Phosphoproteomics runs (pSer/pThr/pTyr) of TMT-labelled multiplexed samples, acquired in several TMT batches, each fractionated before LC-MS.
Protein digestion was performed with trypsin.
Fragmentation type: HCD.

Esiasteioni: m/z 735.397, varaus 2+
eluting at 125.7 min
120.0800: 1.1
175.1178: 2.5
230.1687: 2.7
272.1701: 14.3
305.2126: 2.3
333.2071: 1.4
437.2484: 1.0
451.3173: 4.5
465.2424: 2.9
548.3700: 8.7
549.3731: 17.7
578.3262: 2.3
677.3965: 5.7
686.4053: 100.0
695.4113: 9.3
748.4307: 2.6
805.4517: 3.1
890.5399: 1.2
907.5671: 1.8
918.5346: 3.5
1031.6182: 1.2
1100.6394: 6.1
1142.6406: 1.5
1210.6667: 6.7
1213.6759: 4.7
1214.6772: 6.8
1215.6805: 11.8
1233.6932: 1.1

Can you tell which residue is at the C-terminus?
Arginine, R.

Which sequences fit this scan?
#1 (+304.21)-C(+57.02)LVAGLLS(+79.97)PR: 99%

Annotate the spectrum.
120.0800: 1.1 [n/a]
175.1178: 2.5 [y1]
230.1687: 2.7 [n/a]
272.1701: 14.3 [y2]
305.2126: 2.3 [cleaved tag]
333.2071: 1.4 [n/a]
437.2484: 1.0 [a1]
451.3173: 4.5 [n/a]
465.2424: 2.9 [b1]
548.3700: 8.7 [n/a]
549.3731: 17.7 [n/a]
578.3262: 2.3 [b2]
677.3965: 5.7 [b3]
686.4053: 100.0 [prec-H3PO4 2+]
695.4113: 9.3 [y7-H3PO4]
748.4307: 2.6 [b4]
805.4517: 3.1 [b5]
890.5399: 1.2 [a6]
907.5671: 1.8 [y9-H3PO4]
918.5346: 3.5 [b6]
1031.6182: 1.2 [b7]
1100.6394: 6.1 [b8-H3PO4]
1142.6406: 1.5 [n/a]
1210.6667: 6.7 [n/a]
1213.6759: 4.7 [n/a]
1214.6772: 6.8 [n/a]
1215.6805: 11.8 [n/a]
1233.6932: 1.1 [n/a]

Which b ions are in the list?
b1, b2, b3, b4, b5, b6 and b7.

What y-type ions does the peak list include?
y1 and y2.